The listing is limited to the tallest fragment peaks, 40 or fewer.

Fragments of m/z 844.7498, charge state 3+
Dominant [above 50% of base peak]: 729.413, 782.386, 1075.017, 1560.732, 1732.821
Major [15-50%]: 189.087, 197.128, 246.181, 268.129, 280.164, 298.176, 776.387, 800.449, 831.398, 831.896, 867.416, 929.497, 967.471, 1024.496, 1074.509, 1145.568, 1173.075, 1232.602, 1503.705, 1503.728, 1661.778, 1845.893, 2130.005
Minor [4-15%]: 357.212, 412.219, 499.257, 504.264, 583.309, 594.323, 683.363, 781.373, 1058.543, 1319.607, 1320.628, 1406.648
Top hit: STPVTNSLATGPSSSSEEAPKEEVK, 0.99
Modifications: none | Theoretical neutral mass: 2531.2239 Da | Error: +1.5 ppm | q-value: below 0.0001 | Taxon: Sordaria macrospora | Cleavage: one end was not made by the enzyme | Order not shown by the fragments: S1-T2, P3-V4, T5-S7, L8-A9, P20-K21, V24-K25
Explained peaks:
| m/z | ion |
|---|---|
| 189.087 | b2 |
| 197.128 | int(PV) |
| 246.181 | y2 |
| 268.129 | b3-H2O |
| 280.164 | int(TPV-H2O) |
| 298.176 | int(TPV) |
| 357.212 | y3-H2O |
| 412.219 | int(PVTN) |
| 504.264 | y4 |
| 583.309 | int(PKEEV) |
| 729.413 | y6 |
| 800.449 | y7 |
| 831.398 | y16^2 |
| 929.497 | y8 |
| 1058.543 | y9 |
| 1074.509 | y21^2 |
| 1145.568 | y10 |
| 1232.602 | y11 |
| 1319.607 | y12 |
| 1406.648 | y13 |
| 1503.728 | y14 |
| 1560.732 | y15 |
| 1661.778 | y16 |
| 1732.821 | b18 |
| 1845.893 | y18 |
| 2130.005 | y21-H2O |

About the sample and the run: This one is from Sordaria macrospora. The sample: strain: R19027 (wild type); genotype: wild type; genome: PRJNA391581; material: mycelium; time: 7 days; medium: BMM liquid medium; method: trypsin digestion, pH 8. Peptides were generated by digestion with trypsin.